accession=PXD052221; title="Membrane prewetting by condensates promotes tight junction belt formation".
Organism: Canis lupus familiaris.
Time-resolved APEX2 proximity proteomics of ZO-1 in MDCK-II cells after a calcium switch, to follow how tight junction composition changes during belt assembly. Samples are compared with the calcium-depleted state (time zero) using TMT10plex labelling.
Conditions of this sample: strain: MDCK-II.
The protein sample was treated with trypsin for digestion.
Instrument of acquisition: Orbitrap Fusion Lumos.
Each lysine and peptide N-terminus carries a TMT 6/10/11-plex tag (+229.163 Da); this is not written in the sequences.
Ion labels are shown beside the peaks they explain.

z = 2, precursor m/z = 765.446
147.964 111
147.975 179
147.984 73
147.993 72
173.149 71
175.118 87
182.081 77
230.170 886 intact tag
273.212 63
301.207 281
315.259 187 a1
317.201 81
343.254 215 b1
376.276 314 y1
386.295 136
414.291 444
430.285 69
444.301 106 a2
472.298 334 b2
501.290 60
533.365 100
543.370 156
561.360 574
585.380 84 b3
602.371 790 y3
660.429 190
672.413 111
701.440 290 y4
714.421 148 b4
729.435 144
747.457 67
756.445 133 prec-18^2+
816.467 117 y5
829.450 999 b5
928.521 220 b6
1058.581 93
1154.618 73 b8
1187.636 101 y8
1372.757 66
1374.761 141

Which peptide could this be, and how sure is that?
IELEDVPEK
Posterior probability: 99%

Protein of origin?
mRNA cap guanine-N(7) methyltransferase (RNMT, A0A8C0SFE4), residues 130 to 138.

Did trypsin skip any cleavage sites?
None.

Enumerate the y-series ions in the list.
y1, y3, y4, y5 and y8.